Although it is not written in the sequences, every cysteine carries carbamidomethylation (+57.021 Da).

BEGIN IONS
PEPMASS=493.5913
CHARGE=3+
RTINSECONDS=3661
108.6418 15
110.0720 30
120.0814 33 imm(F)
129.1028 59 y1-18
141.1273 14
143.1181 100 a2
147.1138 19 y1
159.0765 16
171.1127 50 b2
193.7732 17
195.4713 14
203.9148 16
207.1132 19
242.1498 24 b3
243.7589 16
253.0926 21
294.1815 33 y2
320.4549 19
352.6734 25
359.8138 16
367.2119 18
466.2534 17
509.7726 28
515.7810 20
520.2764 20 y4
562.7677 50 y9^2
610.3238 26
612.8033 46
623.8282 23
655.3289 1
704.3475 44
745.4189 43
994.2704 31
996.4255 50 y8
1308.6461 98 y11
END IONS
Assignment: AVALKEAM[+15.9949]EPEFK (99%)
Modified residues: oxidation on M8; Monoisotopic mass: 1477.7487 Da; Intensity explained: 50%; Bond coverage: 7 of 12; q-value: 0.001; Measured neutral mass: 1477.752 Da; Residues the ladder does not order: A1-V2, E6-E9, P10-E11

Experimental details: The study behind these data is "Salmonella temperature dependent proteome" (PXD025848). This one is from Salmonella enterica subsp. enterica serovar Typhimurium str. 14028S. Sample conditions: strain: 14028s (NCTC 12023); genotype: wild type; material: whole cell lysate; treatment: growth temperature 20 °C; medium: LB medium. The proteins were cleaved with trypsin. The instrument was Q Exactive.